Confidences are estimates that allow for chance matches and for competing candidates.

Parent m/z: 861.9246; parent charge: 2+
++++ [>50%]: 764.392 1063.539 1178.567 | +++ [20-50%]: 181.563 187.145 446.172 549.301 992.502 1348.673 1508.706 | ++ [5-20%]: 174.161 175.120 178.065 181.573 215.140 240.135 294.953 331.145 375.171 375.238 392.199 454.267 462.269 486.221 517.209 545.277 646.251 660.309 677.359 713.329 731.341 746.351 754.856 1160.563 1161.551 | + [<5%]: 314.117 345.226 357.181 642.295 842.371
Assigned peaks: y11 = 1178.567, y7 = 764.392, y10 = 1063.539, y12 = 1348.673, y9 = 992.502, internal-C(+57.02)K(+42.01)D = 446.172, a2 = 187.145, y13 = 1508.706, y5 = 549.301, internal-C(+57.02)K(+42.01) = 331.145, y6 = 677.359, y1 = 175.120, y4 = 462.269, y13^2+ = 754.856, b2 = 215.140, b3 = 375.171, internal-C(+57.02)K(+42.01)DA = 517.209, y11-H2O = 1160.563, b5 = 660.309, b6-H2O = 713.329, y3 = 375.238, y11-NH3 = 1161.551, b4 = 545.277, b6 = 731.341, internal-K(+42.01)DAE = 486.221, internal-K(+42.01)DA = 357.181, b5-H2O = 642.295, b7-H2O = 842.371
Best hit: TLC(+57.02)K(+42.01)DAEVSQSSSIR [secure, 99%]
Modified residues: carbamidomethylation on C3 and acetylation on K4
Theoretical neutral mass: 1721.8254 Da
Error: +5.4 ppm
Intensity explained: 86%
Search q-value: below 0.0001
From protein: PX domain-containing protein LEC1 (LEC1, Q06839)
Protein positions: 482-496

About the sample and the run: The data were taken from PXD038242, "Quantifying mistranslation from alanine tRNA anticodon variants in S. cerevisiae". Sample organism: Saccharomyces cerevisiae. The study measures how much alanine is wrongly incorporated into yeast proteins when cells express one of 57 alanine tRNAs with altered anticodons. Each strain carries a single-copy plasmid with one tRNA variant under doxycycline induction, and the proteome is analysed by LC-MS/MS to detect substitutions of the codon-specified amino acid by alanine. Experimental condition: material: cells; medium: medium lacking leucine and uracil. Digested with trypsin. The instrument in this experiment was Orbitrap Eclipse; ions were fragmented by HCD.